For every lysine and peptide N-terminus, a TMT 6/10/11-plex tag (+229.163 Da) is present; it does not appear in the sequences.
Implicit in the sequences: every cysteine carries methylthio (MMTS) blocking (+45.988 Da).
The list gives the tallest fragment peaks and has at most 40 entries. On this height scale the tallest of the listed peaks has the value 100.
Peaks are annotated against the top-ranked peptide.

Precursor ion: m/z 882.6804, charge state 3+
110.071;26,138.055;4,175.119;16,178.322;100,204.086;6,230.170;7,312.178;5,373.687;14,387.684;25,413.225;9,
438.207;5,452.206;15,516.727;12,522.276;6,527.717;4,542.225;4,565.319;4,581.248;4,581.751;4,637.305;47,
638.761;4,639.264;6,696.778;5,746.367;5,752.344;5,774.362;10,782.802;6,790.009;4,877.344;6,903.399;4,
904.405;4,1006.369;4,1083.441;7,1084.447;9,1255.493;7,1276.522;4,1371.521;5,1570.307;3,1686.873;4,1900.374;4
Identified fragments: 175.119 [y1 +R]; 312.178 [y2 +H]; 413.225 [y3 +T]; 752.344 [y6 +DSH]; 1083.441 [y9 +SDE]; 542.225 [y9++]; 1255.493 [y11 +GD]; 522.276 [b2 +YQ[+0.9840]]; 637.305 [b3 +D]; 774.362 [b4 +H]; 387.684 [b4++]; 903.399 [b5 +E]; 452.206 [b5++]; 516.727 [b6++ +E]; 581.248 [b7++ +E]; 1276.522 [b8 +D]; 638.761 [b8++]; 746.367 [a4]; 110.071 [imm. H]; 230.170 [intact tag]; 581.751 [b7++ isotope]; 904.405 [b5 isotope]; 1084.447 [y9 isotope]
Interpretation: YQ[+0.9840]DHEEEDDGDSDEDSHTHR
Estimated probability: 95%
PTMs: deamidation on Q2
Calculated monoisotopic mass: 2645.0225 Da
Precursor mass error: -1.2 ppm
Explained intensity: 56%
Backbone bonds with an ion: 13 of 19
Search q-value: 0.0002
Taxon: Mus musculus
Neutral mass: 2645.019 Da

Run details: The sample derives from Mus musculus. Sample conditions: strain: C57BL/6J; material: quadriceps muscle; extract: TiO2 phosphopeptide enrichment (acetyl-lysine flow-through); sex: female; mixed groups: young, aged, aged + Corylin, pooled reference. The sample was digested using trypsin. Instrument for these spectra: Orbitrap Fusion Lumos.